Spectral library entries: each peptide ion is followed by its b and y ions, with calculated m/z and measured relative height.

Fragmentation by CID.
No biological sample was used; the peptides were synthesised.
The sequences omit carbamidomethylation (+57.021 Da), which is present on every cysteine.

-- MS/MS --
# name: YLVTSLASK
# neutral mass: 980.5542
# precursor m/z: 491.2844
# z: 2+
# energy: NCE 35
| Peak m/z | Height | ion |
| :-: | :-: | :-: |
| 147.113 | 10 | y1 |
| 234.145 | 20 | y2 |
| 277.155 | 500 | b2 |
| 305.182 | 20 | y3 |
| 353.211 | 20 | y7++ |
| 376.223 | 130 | b3 |
| 409.753 | 10 | y8++ |
| 418.266 | 20 | y4 |
| 477.271 | 60 | b4 |
| 505.298 | 70 | y5 |
| 606.346 | 340 | y6 |
| 705.414 | 999 | y7 |
| 748.424 | 10 | b7 |
| 818.498 | 30 | y8 |

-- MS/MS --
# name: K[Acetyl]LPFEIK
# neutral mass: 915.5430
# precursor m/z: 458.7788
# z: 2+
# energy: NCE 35
| Peak m/z | Height | ion |
| :-: | :-: | :-: |
| 147.113 | 10 | y1 |
| 260.197 | 100 | y2 |
| 284.197 | 310 | b2 |
| 373.726 | 20 | y6++ |
| 536.308 | 10 | y4 |
| 633.361 | 999 | y5 |
| 657.361 | 90 | b5 |
| 746.445 | 10 | y6 |
| 770.445 | 30 | b6 |

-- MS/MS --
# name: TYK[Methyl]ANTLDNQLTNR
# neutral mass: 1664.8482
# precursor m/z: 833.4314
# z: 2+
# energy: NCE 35
| Peak m/z | Height | ion |
| :-: | :-: | :-: |
| 289.162 | 20 | y2 |
| 390.210 | 60 | y3 |
| 407.229 | 10 | b3 |
| 478.266 | 90 | b4 |
| 487.257 | 20 | y8++ |
| 503.294 | 100 | y4 |
| 518.259 | 10 | b9++ |
| 592.309 | 100 | b5 |
| 594.802 | 50 | y10++ |
| 630.321 | 30 | y11++ |
| 631.352 | 90 | y5 |
| 693.357 | 90 | b6 |
| 701.376 | 639 | y12++ |
| 745.395 | 999 | y6 |
| 746.376 | 160 | b13++ |
| 782.908 | 120 | y13++ |
| 806.441 | 130 | b7 |
| 860.422 | 230 | y7 |
| 921.468 | 769 | b8 |
| 973.506 | 230 | y8 |
| 1035.510 | 40 | b9 |
| 1074.554 | 200 | y9 |
| 1163.569 | 50 | b10 |
| 1188.597 | 400 | y10 |
| 1259.634 | 509 | y11 |
| 1276.653 | 90 | b11 |
| 1377.701 | 30 | b12 |
| 1401.745 | 60 | y12 |
| 1491.744 | 40 | b13 |

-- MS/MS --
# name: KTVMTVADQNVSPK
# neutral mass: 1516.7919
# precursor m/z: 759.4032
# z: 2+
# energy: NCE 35
| Peak m/z | Height | ion |
| :-: | :-: | :-: |
| 230.150 | 30 | b2 |
| 244.166 | 120 | y2 |
| 329.218 | 30 | b3 |
| 331.198 | 260 | y3 |
| 394.201 | 10 | y7++ |
| 430.266 | 40 | y4 |
| 460.259 | 110 | b4 |
| 479.254 | 10 | y9++ |
| 529.777 | 20 | y10++ |
| 544.309 | 140 | y5 |
| 544.774 | 60 | b10++ |
| 561.307 | 90 | b5 |
| 594.308 | 20 | b11++ |
| 595.298 | 30 | y11++ |
| 637.824 | 30 | b12++ |
| 644.832 | 40 | y12++ |
| 660.375 | 340 | b6 |
| 672.367 | 529 | y6 |
| 686.350 | 90 | b13++ |
| 695.356 | 100 | y13++ |
| 731.412 | 240 | b7 |
| 787.394 | 410 | y7 |
| 846.439 | 480 | b8 |
| 858.432 | 999 | y8 |
| 957.500 | 500 | y9 |
| 974.498 | 60 | b9 |
| 1058.548 | 629 | y10 |
| 1088.541 | 40 | b10 |
| 1187.609 | 340 | b11 |
| 1189.588 | 420 | y11 |
| 1274.641 | 380 | b12 |
| 1288.657 | 300 | y12 |
| 1371.694 | 80 | b13 |
| 1389.704 | 290 | y13 |

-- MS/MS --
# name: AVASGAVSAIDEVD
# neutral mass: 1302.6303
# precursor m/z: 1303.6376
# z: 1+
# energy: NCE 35
| Peak m/z | Height | ion |
| :-: | :-: | :-: |
| 386.203 | 10 | b5 |
| 457.241 | 20 | b6 |
| 556.309 | 70 | b7 |
| 643.341 | 50 | b8 |
| 714.378 | 130 | b9 |
| 748.336 | 90 | y7 |
| 827.462 | 270 | b10 |
| 847.404 | 60 | y8 |
| 918.441 | 20 | y9 |
| 942.489 | 140 | b11 |
| 975.463 | 30 | y10 |
| 1062.495 | 70 | y11 |
| 1071.532 | 599 | b12 |
| 1133.532 | 100 | y12 |
| 1170.600 | 999 | b13 |

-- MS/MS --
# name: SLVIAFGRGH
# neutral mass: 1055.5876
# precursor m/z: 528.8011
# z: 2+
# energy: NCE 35
| Peak m/z | Height | ion |
| :-: | :-: | :-: |
| 156.077 | 50 | y1 |
| 201.123 | 270 | b2 |
| 213.098 | 90 | y2 |
| 287.148 | 30 | y5++ |
| 300.192 | 539 | b3 |
| 322.667 | 40 | y6++ |
| 369.199 | 60 | y3 |
| 379.209 | 210 | y7++ |
| 413.276 | 180 | b4 |
| 426.221 | 440 | y4 |
| 428.743 | 719 | y8++ |
| 451.266 | 30 | b9++ |
| 484.313 | 210 | b5 |
| 485.285 | 90 | y9++ |
| 573.289 | 739 | y5 |
| 631.381 | 70 | b6 |
| 644.326 | 999 | y6 |
| 688.403 | 20 | b7 |
| 757.410 | 639 | y7 |
| 844.504 | 100 | b8 |
| 856.479 | 150 | y8 |
| 901.525 | 130 | b9 |

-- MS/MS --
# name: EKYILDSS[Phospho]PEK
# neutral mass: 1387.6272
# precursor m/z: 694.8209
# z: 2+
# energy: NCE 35
| Peak m/z | Height | ion |
| :-: | :-: | :-: |
| 258.145 | 210 | b2 |
| 276.155 | 20 | y2 |
| 324.192 | 30 | b5++ |
| 371.636 | 140 | y6++ |
| 373.208 | 440 | y3 |
| 381.705 | 20 | b6++ |
| 421.208 | 290 | b3 |
| 425.221 | 10 | b7++ |
| 484.720 | 30 | y8++ |
| 508.720 | 50 | b8++ |
| 534.292 | 260 | b4 |
| 540.207 | 190 | y4 |
| 566.252 | 170 | y9++ |
| 621.768 | 200 | b10++ |
| 627.239 | 569 | y5 |
| 630.300 | 480 | y10++ |
| 647.376 | 210 | b5 |
| 742.266 | 899 | y6 |
| 762.403 | 330 | b6 |
| 849.435 | 120 | b7 |
| 855.350 | 999 | y7 |
| 968.434 | 450 | y8 |
| 1016.434 | 60 | b8 |
| 1113.486 | 20 | b9 |
| 1131.497 | 669 | y9 |
| 1242.529 | 80 | b10 |
| 1259.592 | 10 | y10 |

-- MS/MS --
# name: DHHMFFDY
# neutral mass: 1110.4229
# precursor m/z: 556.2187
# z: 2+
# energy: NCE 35
| Peak m/z | Height | ion |
| :-: | :-: | :-: |
| 182.081 | 100 | y1 |
| 253.093 | 30 | b2 |
| 261.100 | 20 | b4++ |
| 297.108 | 210 | y2 |
| 334.634 | 20 | b5++ |
| 390.152 | 40 | b3 |
| 408.168 | 60 | b6++ |
| 444.177 | 110 | y3 |
| 465.682 | 999 | b7++ |
| 498.705 | 30 | y7++ |
| 521.193 | 90 | b4 |
| 591.245 | 40 | y4 |
| 668.261 | 240 | b5 |
| 722.285 | 20 | y5 |
| 815.329 | 290 | b6 |
| 859.344 | 20 | y6 |
| 930.356 | 250 | b7 |

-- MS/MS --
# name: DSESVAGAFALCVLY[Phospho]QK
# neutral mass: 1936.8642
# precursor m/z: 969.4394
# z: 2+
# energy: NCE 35
| Peak m/z | Height | ion |
| :-: | :-: | :-: |
| 332.109 | 10 | b3 |
| 419.141 | 10 | b4 |
| 518.201 | 999 | y3 |
| 589.246 | 30 | b6 |
| 611.291 | 40 | y9++ |
| 631.285 | 160 | y4 |
| 646.268 | 40 | b7 |
| 675.320 | 30 | y11++ |
| 717.305 | 100 | b8 |
| 730.354 | 90 | y5 |
| 760.373 | 30 | y13++ |
| 803.889 | 50 | y14++ |
| 864.373 | 130 | b9 |
| 868.410 | 40 | y15++ |
| 890.384 | 320 | y6 |
| 911.926 | 110 | y16++ |
| 935.411 | 120 | b10 |
| 1003.468 | 220 | y7 |
| 1048.495 | 130 | b11 |
| 1074.505 | 330 | y8 |
| 1208.525 | 50 | b12 |
| 1221.574 | 320 | y9 |
| 1292.611 | 70 | y10 |
| 1307.594 | 80 | b13 |
| 1349.632 | 260 | y11 |
| 1420.678 | 779 | b14 |
| 1519.738 | 30 | y13 |
| 1663.707 | 70 | b15 |
| 1791.766 | 30 | b16 |

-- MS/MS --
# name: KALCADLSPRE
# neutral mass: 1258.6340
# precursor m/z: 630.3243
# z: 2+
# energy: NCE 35
| Peak m/z | Height | ion |
| :-: | :-: | :-: |
| 200.139 | 20 | b2 |
| 304.162 | 20 | y2 |
| 313.223 | 60 | b3 |
| 401.214 | 210 | y3 |
| 473.254 | 60 | b4 |
| 474.216 | 40 | y8++ |
| 488.246 | 370 | y4 |
| 530.758 | 40 | y9++ |
| 544.291 | 70 | b5 |
| 556.798 | 140 | b10++ |
| 566.277 | 290 | y10++ |
| 601.330 | 999 | y5 |
| 659.318 | 559 | b6 |
| 716.357 | 350 | y6 |
| 772.402 | 140 | b7 |
| 787.394 | 509 | y7 |
| 859.434 | 170 | b8 |
| 947.425 | 569 | y8 |
| 1060.509 | 519 | y9 |
| 1131.546 | 569 | y10 |

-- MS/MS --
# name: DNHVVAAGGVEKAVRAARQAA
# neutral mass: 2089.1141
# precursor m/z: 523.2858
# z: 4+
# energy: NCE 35
| Peak m/z | Height | ion |
| :-: | :-: | :-: |
| 230.077 | 20 | b2 |
| 305.182 | 10 | y9+++ |
| 347.881 | 40 | y10+++ |
| 367.136 | 110 | b3 |
| 390.895 | 20 | y11+++ |
| 411.199 | 20 | b9++ |
| 421.751 | 40 | y8++ |
| 423.918 | 60 | y12+++ |
| 442.925 | 60 | y13+++ |
| 449.905 | 20 | b14+++ |
| 457.270 | 140 | y9++ |
| 460.733 | 30 | b10++ |
| 461.932 | 400 | y14+++ |
| 466.204 | 999 | b4 |
| 485.611 | 519 | y15+++ |
| 501.939 | 70 | b15+++ |
| 509.290 | 420 | y16+++ |
| 516.289 | 20 | y5 |
| 542.313 | 689 | y17+++ |
| 565.273 | 60 | b5 |
| 575.336 | 589 | y18+++ |
| 585.839 | 310 | y11++ |
| 587.326 | 60 | y6 |
| 601.331 | 20 | b18+++ |
| 621.022 | 420 | y19+++ |
| 624.820 | 20 | b13++ |
| 635.373 | 120 | y12++ |
| 636.310 | 100 | b6 |
| 663.884 | 180 | y13++ |
| 692.394 | 500 | y14++ |
| 707.347 | 50 | b7 |
| 727.913 | 270 | y15++ |
| 763.432 | 230 | y16++ |
| 764.369 | 80 | b8 |
| 812.966 | 70 | y17++ |
| 821.390 | 70 | b9 |
| 920.458 | 10 | b10 |

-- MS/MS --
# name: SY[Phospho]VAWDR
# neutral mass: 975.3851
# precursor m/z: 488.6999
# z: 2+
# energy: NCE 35
| Peak m/z | Height | ion |
| :-: | :-: | :-: |
| 175.119 | 100 | y1 |
| 290.146 | 250 | y2 |
| 323.669 | 10 | y5++ |
| 331.069 | 849 | b2 |
| 430.137 | 579 | b3 |
| 445.184 | 20 | y6++ |
| 476.225 | 599 | y3 |
| 501.174 | 240 | b4 |
| 547.262 | 679 | y4 |
| 646.331 | 999 | y5 |
| 687.254 | 70 | b5 |
| 802.281 | 80 | b6 |
| 889.360 | 20 | y6 |